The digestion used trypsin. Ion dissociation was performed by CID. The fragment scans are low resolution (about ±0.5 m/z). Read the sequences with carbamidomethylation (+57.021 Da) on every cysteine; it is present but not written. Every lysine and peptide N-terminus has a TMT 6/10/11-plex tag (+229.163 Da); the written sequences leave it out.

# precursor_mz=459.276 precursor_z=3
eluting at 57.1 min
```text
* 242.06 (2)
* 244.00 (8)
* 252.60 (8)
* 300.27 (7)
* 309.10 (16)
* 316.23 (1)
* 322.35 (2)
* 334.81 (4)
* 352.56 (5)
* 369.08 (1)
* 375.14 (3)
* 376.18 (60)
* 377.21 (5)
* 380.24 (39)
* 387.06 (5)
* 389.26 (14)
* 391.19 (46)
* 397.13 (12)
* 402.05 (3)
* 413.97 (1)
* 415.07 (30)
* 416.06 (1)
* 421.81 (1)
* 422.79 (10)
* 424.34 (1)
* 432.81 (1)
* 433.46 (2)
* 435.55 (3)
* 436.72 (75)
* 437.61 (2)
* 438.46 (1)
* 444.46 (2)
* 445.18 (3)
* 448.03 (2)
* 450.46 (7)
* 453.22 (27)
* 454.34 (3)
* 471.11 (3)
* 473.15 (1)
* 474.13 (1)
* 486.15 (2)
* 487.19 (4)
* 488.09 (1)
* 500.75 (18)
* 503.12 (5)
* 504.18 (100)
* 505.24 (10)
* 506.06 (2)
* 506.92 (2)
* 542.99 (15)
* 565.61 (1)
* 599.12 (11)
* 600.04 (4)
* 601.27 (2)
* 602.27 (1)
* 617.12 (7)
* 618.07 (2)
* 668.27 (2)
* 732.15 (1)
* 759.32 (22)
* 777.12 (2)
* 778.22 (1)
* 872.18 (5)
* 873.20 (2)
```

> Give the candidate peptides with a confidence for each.
QIQCLQK, probability 99%

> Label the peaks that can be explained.
309.10 [y(3)^2], 376.18 [y(1)], 377.21 [y(1) M+1], 380.24 [b(4)^2], 389.26 [y(4)^2], 436.72 [b(5)^2], 471.11 [b(2)], 487.19 [y(2)-NH3], 488.09 [y(2)-NH3 M+1], 500.75 [b(6)^2], 504.18 [y(2)], 505.24 [y(2) M+1], 599.12 [b(3)], 600.04 [b(3) M+1], 617.12 [y(3)], 618.07 [y(3) M+1], 759.32 [b(4)], 872.18 [b(5)], 873.20 [b(5) M+1]

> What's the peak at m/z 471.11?
Assignment for m/z 471.11: b(2), i.e. the first 2 residues (QI), charge 1+.

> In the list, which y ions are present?
y1, y2, y3 and y4.

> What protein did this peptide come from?
cAMP-dependent protein kinase type I-alpha regulatory subunit (Prkar1a, Q9DBC7), residues 64 to 70.

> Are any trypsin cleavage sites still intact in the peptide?
No site was missed.